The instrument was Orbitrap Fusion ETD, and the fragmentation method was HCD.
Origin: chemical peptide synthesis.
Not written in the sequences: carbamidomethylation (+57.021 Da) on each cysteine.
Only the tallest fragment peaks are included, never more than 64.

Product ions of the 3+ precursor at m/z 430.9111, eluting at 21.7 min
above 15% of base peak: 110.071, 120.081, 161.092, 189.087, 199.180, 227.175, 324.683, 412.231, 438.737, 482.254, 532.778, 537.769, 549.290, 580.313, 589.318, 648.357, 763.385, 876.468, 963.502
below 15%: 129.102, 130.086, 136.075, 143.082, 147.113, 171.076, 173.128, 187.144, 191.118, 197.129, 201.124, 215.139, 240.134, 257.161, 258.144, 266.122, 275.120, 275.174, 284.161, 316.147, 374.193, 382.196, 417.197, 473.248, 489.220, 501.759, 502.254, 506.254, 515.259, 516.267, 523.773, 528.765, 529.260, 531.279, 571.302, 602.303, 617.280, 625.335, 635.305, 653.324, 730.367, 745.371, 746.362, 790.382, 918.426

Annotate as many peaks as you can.
147.113 y1 +K, 275.174 y2 +Q, 412.231 y3 +H, 549.290 y4 +H, 648.357 y5 +V, 324.683 y5++, 763.385 y6 +D, 382.196 y6++, 876.468 y7 +L, 438.737 y7++, 963.502 y8 +S, 482.254 y8++, 532.778 y9++ +T, 589.318 y10++ +L, 227.175 b2 +LL, 129.102 y1-H2O, 130.086 y1-NH3, 257.161 y2-H2O, 258.144 y2-NH3, 531.279 y4-H2O, 745.371 y6-H2O, 746.362 y6-NH3, 473.248 y8-H2O++, 523.773 y9-H2O++, 580.313 y10-H2O++, 199.180 a2, 161.092 TS-CO internal, 171.076 TS-H2O internal, 173.128 SL-CO internal, 187.144 LT-CO internal, 189.087 TS internal, 197.129 LT-H2O internal, 201.124 SL internal, 215.139 LT internal, 266.122 HQ internal, 275.120 HH internal, 316.147 SLD internal, 374.193 VHH internal, 417.197 TSLD internal, 489.220 DVHH internal, 502.254 VHHQ internal, 110.071 H immonium

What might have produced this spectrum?
LLTSLDVHHQK (very high)

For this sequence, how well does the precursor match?
A theoretical m/z of 430.9103 puts the error at +1.8 ppm.

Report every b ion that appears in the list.
b2.

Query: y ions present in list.
y1, y2, y3, y4, y5, y6, y7, y8, y9 and y10.

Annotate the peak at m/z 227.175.
m/z 227.175 is labelled b2, which refers to the first 2 residues (LL), charge 1+.